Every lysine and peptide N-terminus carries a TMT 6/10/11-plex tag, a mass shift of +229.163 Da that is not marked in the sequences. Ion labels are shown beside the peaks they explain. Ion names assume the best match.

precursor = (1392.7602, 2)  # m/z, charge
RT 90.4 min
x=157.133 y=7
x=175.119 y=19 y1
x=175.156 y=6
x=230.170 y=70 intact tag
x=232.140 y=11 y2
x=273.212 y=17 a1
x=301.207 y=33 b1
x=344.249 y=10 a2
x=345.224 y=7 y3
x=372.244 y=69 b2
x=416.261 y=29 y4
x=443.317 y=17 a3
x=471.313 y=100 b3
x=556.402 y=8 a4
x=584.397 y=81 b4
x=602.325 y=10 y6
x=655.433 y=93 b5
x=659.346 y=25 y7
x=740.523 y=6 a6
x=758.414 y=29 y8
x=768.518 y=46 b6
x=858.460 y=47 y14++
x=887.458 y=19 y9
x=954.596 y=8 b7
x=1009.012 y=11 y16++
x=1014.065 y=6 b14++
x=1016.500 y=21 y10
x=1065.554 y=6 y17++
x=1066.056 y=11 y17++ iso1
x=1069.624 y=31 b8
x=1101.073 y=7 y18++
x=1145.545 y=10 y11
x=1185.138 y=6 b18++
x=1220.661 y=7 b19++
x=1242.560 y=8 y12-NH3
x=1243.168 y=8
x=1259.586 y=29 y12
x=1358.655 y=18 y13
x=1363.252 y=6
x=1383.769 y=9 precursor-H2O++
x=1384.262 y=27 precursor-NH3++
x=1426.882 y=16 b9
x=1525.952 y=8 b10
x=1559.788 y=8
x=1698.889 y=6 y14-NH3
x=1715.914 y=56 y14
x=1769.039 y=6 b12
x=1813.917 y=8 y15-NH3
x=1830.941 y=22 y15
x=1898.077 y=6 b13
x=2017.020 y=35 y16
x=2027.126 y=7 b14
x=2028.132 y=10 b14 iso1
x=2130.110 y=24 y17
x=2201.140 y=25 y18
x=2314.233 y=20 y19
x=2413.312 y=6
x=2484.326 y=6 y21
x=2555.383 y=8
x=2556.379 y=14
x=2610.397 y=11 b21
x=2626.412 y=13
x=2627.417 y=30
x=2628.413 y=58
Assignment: AAVLALWDKVNEEEVGGEALGR
Conf.: 99%
Also possible: n/a
Modifications: only the fixed ones | Elemental formula: C118[13C]8H204N30[15N]2O38 | Monoisotopic mass: 2783.5223 Da | Mass error: -5.9 ppm | Cleavages seen: 20 of 21 | Protein's organism: Equus caballus | Neutral mass: 2783.506 Da

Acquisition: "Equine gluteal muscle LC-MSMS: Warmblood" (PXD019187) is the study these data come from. Species: Equus caballus. Experimental condition: strain: Warmblood; material: gluteus medius muscle; mixed groups: myofibrillar myopathy and control horses in one TMT10 set; extract: RIPA buffer protein extract, tryptic peptides. Proteins were subjected to digestion with trypsin. Tandem mass spectra were obtained on Q Exactive HF.